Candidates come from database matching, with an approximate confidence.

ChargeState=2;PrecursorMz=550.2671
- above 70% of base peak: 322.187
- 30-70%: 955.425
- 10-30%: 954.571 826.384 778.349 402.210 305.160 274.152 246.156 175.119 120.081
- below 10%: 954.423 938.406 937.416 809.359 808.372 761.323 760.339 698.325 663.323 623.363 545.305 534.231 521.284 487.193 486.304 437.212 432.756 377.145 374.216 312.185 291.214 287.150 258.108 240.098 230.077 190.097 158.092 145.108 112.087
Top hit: [+144.1021]-EQFNDFR, 0.99
Chemical formula: C46[13C]3H70N13[15N]O15
Measured neutral mass: 1098.520 Da
Residues whose order the peaks leave open: F3-N4
Ions assigned: 175.119: y1, 322.187: y2, 437.212: y3, 698.325: y5, 826.384: y6, 274.152: b1, 402.210: b2, 663.323: b4, 778.349: b5, 158.092: y1-NH3, 305.160: y2-NH3, 534.231: y4-NH3, 808.372: y6-H2O, 809.359: y6-NH3, 760.339: b5-H2O, 761.323: b5-NH3, 246.156: a1, 374.216: a2, 521.284: a3, 230.077: ND internal, 377.145: FND internal, 112.087: R-NH3 immonium, 120.081: F immonium, 145.108: whole tag

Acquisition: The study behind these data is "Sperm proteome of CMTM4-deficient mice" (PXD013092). Origin (species): Mus musculus. Conditions of this sample: material: sperm; itraq mix: Cmtm4 knockout and wild type. Protease used: trypsin. Instrument | Q Exactive.